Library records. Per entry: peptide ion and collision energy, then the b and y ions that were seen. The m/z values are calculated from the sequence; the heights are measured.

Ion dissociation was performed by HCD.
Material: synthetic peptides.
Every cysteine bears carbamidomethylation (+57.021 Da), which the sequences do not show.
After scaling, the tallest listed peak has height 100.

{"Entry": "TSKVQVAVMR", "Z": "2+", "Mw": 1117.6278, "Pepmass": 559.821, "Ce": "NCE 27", "mz": [175.119, 189.087, 306.159, 317.182, 405.228, 416.250, 465.781, 476.265, 509.297, 544.309, 575.333, 643.377, 703.392, 802.460, 930.555], "intensity": [18, 14, 4, 22, 5, 43, 79, 25, 28, 12, 39, 7, 100, 80, 16], "annotation": ["y1", "b2", "y2", "b3", "y3", "b4", "y8^2", "y4", "y9^2", "b5", "y5", "b6", "y6", "y7", "y8"]}

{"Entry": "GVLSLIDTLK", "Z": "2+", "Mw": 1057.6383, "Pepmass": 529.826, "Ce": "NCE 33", "mz": [147.113, 157.097, 260.197, 270.181, 295.181, 351.723, 357.213, 361.245, 395.239, 451.781, 470.297, 476.271, 583.381, 589.356, 702.440, 789.472, 799.456, 902.556, 912.540], "intensity": [5, 34, 5, 12, 1, 2, 6, 14, 1, 3, 1, 20, 1, 38, 41, 100, 4, 48, 1], "annotation": ["y1", "b2", "y2", "b3", "y5^2", "y6^2", "b4", "y3", "y7^2", "y8^2", "b5", "y4", "b6", "y5", "y6", "y7", "b8", "y8", "b9"]}

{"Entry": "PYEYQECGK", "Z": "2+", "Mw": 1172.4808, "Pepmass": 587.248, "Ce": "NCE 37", "mz": [147.113, 204.134, 247.107, 261.123, 364.165, 390.166, 457.190, 493.208, 553.229, 621.266, 681.288, 784.329, 810.330, 913.372, 1076.435], "intensity": [13, 29, 7, 55, 100, 31, 2, 51, 7, 22, 2, 51, 1, 46, 40], "annotation": ["y1", "y2", "y4^2", "b2", "y3", "b3", "y7^2", "y4", "b4", "y5", "b5", "y6", "b6", "y7", "y8"]}

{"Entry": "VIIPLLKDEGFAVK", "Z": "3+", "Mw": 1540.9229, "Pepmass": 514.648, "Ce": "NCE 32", "mz": [147.113, 159.113, 213.160, 246.181, 317.218, 326.244, 423.297, 447.240, 464.287, 503.782, 521.308, 536.381, 560.324, 608.850, 650.351, 665.392, 721.935, 765.378, 893.473, 1006.557, 1119.641, 1216.694], "intensity": [13, 1, 50, 8, 4, 3, 1, 3, 1, 7, 4, 1, 8, 100, 5, 30, 2, 11, 13, 13, 5, 5], "annotation": ["y1", "y3^2", "b2", "y2", "y3", "b3", "b4", "y8^2", "y4", "y9^2", "y5", "b5", "y10^2", "y11^2", "y6", "y12^2", "y13^2", "y7", "y8", "y9", "y10", "y11"]}

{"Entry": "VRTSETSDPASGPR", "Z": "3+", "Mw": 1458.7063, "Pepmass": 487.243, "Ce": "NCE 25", "mz": [175.119, 208.616, 244.135, 256.177, 272.172, 287.153, 292.661, 329.193, 337.677, 350.175, 357.224, 381.193, 393.691, 416.225, 438.707, 444.215, 444.257, 487.233, 487.262, 522.751, 566.267, 573.299, 584.315, 594.778, 602.776, 674.347, 680.826, 699.342, 761.379, 786.374, 876.406, 887.422, 973.458, 1044.496], "intensity": [1, 1, 1, 3, 1, 1, 100, 8, 8, 8, 1, 2, 1, 32, 9, 1, 2, 4, 25, 2, 1, 18, 63, 1, 1, 9, 1, 8, 7, 3, 41, 1, 1, 1], "annotation": ["y1", "y4^2", "y5^2", "b2", "y2", "b5^2", "y6^2", "y3", "b6^2", "y7^2", "b3", "b7^2", "y8^2", "y4", "b8^2", "y9^2", "b4", "b9^2", "y5", "b10^2", "b11^2", "b5", "y6", "b12^2", "y12^2", "b6", "y13^2", "y7", "b7", "y8", "b8", "y9", "b9", "b10"]}

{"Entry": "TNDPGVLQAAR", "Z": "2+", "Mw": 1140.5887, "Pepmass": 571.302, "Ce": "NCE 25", "mz": [175.119, 216.098, 246.156, 279.672, 317.193, 329.206, 331.125, 357.716, 406.243, 428.178, 445.252, 463.756, 485.199, 520.778, 558.336, 584.267, 657.404, 697.352, 714.426, 811.478, 825.410, 896.447, 926.505, 967.484, 1040.548], "intensity": [3, 33, 4, 1, 8, 1, 64, 1, 69, 2, 14, 22, 2, 2, 46, 13, 5, 4, 17, 100, 2, 1, 32, 1, 1], "annotation": ["y1", "b2", "y2", "y5^2", "y3", "y6^2", "b3", "y7^2", "y8^2", "b4", "y4", "y9^2", "b5", "y10^2", "y5", "b6", "y6", "b7", "y7", "y8", "b8", "b9", "y9", "b10", "y10"]}

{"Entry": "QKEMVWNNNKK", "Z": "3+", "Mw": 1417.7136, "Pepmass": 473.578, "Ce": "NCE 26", "mz": [147.113, 257.161, 309.172, 386.203, 402.212, 451.746, 503.294, 517.266, 581.787, 616.312, 617.337, 636.811, 645.835, 803.416], "intensity": [64, 7, 8, 8, 56, 33, 70, 41, 66, 10, 100, 15, 13, 69], "annotation": ["y1", "b2", "y5^2", "b3", "y6^2", "y7^2", "y4", "y8^2", "y9^2", "b5", "y5", "b10^2", "y10^2", "y6"]}

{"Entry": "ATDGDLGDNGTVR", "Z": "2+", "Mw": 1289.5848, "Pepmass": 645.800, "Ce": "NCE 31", "mz": [173.092, 175.119, 274.187, 288.119, 345.140, 375.235, 416.220, 432.257, 460.167, 546.299, 573.251, 610.281, 661.326, 718.348, 831.432, 946.459, 1003.480, 1118.507, 1219.555], "intensity": [20, 7, 3, 5, 4, 1, 2, 8, 11, 29, 3, 3, 17, 100, 49, 16, 31, 43, 1], "annotation": ["b2", "y1", "y2", "b3", "b4", "y3", "y8^2", "y4", "b5", "y5", "b6", "y12^2", "y6", "y7", "y8", "y9", "y10", "y11", "y12"]}

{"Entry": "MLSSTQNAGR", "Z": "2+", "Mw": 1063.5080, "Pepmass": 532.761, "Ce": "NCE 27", "mz": [175.119, 232.140, 245.132, 332.164, 410.699, 417.220, 467.241, 545.279, 646.327, 733.359, 762.345, 820.391, 933.475], "intensity": [2, 2, 29, 7, 16, 5, 11, 13, 17, 19, 2, 100, 10], "annotation": ["y1", "y2", "b2", "b3", "y8^2", "y4", "y9^2", "y5", "y6", "y7", "b7", "y8", "y9"]}

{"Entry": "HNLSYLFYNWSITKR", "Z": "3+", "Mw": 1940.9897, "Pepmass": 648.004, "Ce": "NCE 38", "mz": [175.119, 202.634, 252.109, 259.176, 302.692, 303.214, 364.690, 365.193, 395.732, 404.262, 438.224, 452.225, 452.754, 517.346, 534.285, 604.378, 607.819, 615.289, 728.373, 789.409, 790.457, 875.441, 904.500, 1038.504, 1067.563, 1152.547, 1214.632, 1327.716, 1490.779, 1577.811], "intensity": [58, 1, 50, 2, 2, 9, 2, 25, 5, 27, 2, 21, 2, 33, 2, 100, 1, 49, 62, 1, 51, 28, 54, 4, 30, 4, 16, 3, 1, 1], "annotation": ["y1", "y3^2", "b2", "y4^2", "y5^2", "y2", "b6^2", "b3", "y6^2", "y3", "b7^2", "b4", "y7^2", "y4", "y8^2", "y5", "y9^2", "b5", "b6", "y12^2", "y6", "b7", "y7", "b8", "y8", "b9", "y9", "y10", "y11", "y12"]}

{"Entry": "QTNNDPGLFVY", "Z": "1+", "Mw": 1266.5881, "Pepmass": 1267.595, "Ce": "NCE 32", "mz": [182.081, 230.114, 281.150, 428.218, 458.199, 573.226, 670.279, 695.376, 727.301, 840.385, 987.453, 1086.521], "intensity": [7, 16, 14, 7, 6, 29, 6, 100, 16, 41, 26, 10], "annotation": ["y1", "b2", "y2", "y3", "b4", "b5", "b6", "y6", "b7", "b8", "b9", "b10"]}